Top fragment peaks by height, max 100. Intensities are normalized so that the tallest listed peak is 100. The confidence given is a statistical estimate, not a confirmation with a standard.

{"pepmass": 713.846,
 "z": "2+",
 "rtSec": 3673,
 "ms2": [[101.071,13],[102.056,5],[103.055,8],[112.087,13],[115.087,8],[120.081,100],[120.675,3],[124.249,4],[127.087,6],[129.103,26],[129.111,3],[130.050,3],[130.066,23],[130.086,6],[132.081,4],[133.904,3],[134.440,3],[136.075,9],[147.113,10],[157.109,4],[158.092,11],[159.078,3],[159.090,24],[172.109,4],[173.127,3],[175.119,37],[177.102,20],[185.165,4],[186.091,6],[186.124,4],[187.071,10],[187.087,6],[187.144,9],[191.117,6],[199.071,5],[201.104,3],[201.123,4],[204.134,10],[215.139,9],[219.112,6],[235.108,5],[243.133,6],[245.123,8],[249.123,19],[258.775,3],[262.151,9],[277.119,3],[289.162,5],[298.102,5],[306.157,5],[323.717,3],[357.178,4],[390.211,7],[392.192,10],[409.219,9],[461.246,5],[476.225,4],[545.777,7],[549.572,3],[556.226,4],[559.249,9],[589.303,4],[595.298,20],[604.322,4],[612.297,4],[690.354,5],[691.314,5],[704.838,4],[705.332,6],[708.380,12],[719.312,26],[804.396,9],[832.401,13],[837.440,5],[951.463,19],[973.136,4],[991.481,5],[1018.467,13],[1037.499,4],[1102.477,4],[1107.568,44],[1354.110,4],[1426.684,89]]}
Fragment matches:
  102.056 imm E
  112.087 imm R-NH3
  120.081 imm F
  157.109 y1-H2O
  158.092 y1-NH3
  159.090 imm W
  175.119 y1
  177.102 a2
  187.087 b2-H2O
  215.139 int. EI-CO
  235.108 int. FS
  243.133 int. EI
  245.123 y2-NH3
  262.151 y2
  357.178 int. NEI
  392.192 y3-NH3
  409.219 y3
  476.225 b4
  545.777 y8-NH3++
  595.298 y4
  691.314 a6
  704.838 precursor-H2O++
  705.332 precursor-NH3++
  708.380 y5
  719.312 b6
  804.396 a7
  832.401 b7
  951.463 y7
  1018.467 b8
  1107.568 y8
  1426.684 precursor
Assignment: GFDRNEIWFSR (confident, 99%)
Modified residues: none
Chemical formula: C65H91N19O18
Monoisotopic mass: 1425.6789 Da
Cleavages seen: 7 of 10
Protein match: Adapter protein MecA (mecA, A0A0B6ARY7)
Protein's organism: Priestia megaterium
Neutral mass: 1425.677 Da
Residues whose order the peaks leave open: G1-D3, N5-E6

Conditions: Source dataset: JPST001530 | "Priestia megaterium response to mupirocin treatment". Organism of origin: Priestia megaterium NBRC 15308 = ATCC 14581. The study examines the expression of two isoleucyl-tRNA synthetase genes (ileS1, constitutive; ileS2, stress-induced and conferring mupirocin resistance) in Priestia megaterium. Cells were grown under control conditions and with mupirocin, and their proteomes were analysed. Recorded for this sample: strain: NBRC 15308 (ATCC 14581). The proteins underwent trypsin digestion. MS/MS acquired on Q Exactive.